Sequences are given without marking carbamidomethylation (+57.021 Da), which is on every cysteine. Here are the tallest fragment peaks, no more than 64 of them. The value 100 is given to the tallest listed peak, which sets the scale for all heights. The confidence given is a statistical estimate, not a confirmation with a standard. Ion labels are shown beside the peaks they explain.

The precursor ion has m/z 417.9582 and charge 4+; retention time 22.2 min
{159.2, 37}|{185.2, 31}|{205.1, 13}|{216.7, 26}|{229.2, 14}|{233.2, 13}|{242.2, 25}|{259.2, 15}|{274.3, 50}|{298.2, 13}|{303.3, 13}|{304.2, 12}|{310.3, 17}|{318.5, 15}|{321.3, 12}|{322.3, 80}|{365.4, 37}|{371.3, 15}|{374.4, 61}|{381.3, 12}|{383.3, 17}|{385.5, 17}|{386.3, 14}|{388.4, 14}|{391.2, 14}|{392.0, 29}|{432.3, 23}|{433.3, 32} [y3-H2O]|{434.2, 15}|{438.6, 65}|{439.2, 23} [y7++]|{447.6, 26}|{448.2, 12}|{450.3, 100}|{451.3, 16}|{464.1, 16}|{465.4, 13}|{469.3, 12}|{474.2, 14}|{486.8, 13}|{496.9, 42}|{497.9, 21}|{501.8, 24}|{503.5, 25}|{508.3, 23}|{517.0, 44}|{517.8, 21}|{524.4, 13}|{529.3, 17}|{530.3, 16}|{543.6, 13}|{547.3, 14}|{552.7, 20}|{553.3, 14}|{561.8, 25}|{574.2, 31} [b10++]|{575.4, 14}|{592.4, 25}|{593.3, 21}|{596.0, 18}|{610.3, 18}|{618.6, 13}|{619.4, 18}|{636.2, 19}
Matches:
- GGLM[+15.9949]QCEELIAYLR: 90%
Chemical formula: C71H117N19O23S2
Calculated mass: 1667.8011 Da
Intensity explained: 6%
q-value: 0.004
Source protein: Integrin alpha-V (ITGAV, P06756)
Residues: 560-573
Species: Homo sapiens
Order not shown by the fragments: G1-E7, E8-I10, A11-R14

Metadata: Species: Homo sapiens. The sample: strain: RPE-1; material: cell lysate; extract: GFP nanotrap immunoprecipitation; silac channels: GFP (light), GFP-SNX3 (medium), GFP-SNX12 (heavy). Digestion was done with trypsin. Data were collected with CID fragmentation on LTQ Orbitrap Velos. Fragment m/z values are accurate only to about 0.5.